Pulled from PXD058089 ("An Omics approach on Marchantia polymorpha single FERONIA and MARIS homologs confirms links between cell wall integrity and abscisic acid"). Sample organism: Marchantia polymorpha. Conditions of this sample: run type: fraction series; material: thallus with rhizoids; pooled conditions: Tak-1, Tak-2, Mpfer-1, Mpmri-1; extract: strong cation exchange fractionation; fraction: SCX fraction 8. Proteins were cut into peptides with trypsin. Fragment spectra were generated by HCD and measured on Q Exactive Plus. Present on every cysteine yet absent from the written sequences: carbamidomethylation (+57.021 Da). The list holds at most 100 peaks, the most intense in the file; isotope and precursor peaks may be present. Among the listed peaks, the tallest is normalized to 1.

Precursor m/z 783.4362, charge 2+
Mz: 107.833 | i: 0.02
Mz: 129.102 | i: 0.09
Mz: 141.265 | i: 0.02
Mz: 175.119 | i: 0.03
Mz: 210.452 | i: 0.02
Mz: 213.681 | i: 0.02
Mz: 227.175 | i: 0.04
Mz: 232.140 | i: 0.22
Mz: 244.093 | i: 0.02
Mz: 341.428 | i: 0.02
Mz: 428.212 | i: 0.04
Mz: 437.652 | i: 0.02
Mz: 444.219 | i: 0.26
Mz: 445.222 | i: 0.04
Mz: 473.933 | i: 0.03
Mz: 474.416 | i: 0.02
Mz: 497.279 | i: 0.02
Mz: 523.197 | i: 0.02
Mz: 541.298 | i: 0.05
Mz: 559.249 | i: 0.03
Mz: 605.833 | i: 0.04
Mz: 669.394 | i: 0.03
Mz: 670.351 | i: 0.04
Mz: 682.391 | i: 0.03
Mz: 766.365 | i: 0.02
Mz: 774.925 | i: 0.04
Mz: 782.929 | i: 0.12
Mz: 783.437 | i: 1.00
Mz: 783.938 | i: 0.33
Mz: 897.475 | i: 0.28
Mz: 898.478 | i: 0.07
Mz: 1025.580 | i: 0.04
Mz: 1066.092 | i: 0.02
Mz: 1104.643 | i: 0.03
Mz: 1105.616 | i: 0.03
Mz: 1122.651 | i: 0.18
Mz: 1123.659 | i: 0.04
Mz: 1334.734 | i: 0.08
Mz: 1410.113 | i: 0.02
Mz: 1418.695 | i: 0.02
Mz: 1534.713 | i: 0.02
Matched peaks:
| m/z | ion |
|---|---|
| 175.119 | y1 |
| 227.175 | b2 |
| 232.140 | y2 |
| 244.093 | int(EN) |
| 428.212 | int(LENA) |
| 444.219 | y4 |
| 445.222 | y4 M+1 |
| 541.298 | b5 |
| 559.249 | y5 |
| 605.833 | y11 2+ |
| 669.394 | b6 |
| 670.351 | y12 2+ |
| 774.925 | parent-NH3 2+ |
| 783.437 | parent 2+ |
| 783.938 | parent 2+ M+1 |
| 897.475 | y8 |
| 898.478 | y8 M+1 |
| 1025.580 | y9 |
| 1104.643 | b10-H2O |
| 1105.616 | b10-NH3 |
| 1122.651 | b10 |
| 1123.659 | b10 M+1 |
| 1334.734 | b12 |
Hits:
#1 ILENAKPLKDPDGR - 0.99
PTMs: none; Precursor error: +0.3 ppm; Explained intensity: 84%; Bond coverage: 8 of 13; Neutral mass: 1564.858 Da